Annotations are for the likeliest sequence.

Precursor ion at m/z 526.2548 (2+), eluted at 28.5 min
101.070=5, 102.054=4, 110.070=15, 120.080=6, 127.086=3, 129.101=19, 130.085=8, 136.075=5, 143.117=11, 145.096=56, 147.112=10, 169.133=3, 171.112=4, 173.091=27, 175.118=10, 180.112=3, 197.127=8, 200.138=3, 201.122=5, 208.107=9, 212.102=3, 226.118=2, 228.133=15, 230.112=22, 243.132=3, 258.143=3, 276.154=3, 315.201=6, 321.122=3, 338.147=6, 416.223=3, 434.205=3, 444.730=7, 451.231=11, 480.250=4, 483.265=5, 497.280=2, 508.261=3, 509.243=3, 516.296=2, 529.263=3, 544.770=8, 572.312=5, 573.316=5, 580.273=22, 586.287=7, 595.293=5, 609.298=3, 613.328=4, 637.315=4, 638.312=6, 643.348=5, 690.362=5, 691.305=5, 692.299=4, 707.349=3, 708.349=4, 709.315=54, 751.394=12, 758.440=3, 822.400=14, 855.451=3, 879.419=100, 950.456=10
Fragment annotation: 175.118: y1, 338.147: y2, 451.231: y3, 580.273: y4, 709.315: y5, 822.400: y6, 879.419: y7, 950.456: y8, 173.091: b2, 230.112: b3, 321.122: y2-NH3, 434.205: y3-NH3, 691.305: y5-H2O, 212.102: b3-H2O, 145.096: a2, 143.117: internal-GL-CO, 171.112: internal-GL, 243.132: internal-LE, 102.054: imm. E
Peptide: TAGLEELM(diox)R (0.90)
Chemical formula: C42H74N12O17S
Mass error: -6.2 ppm
Bond coverage: 8 of 8
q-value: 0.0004
From protein: DUF4252 domain-containing protein (Fjoh_0096, A5FNT4)
Position in protein: 94-102
Observed mass: 1050.495 Da

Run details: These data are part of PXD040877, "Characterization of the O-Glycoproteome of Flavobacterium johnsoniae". Species of origin: Flavobacterium johnsoniae UW101. Sample details: strain: UW101; material: soluble fraction; extract: SDS-PAGE gel bands, trypsin digest. The proteins underwent trypsin digestion. Instrument | Orbitrap Fusion Lumos.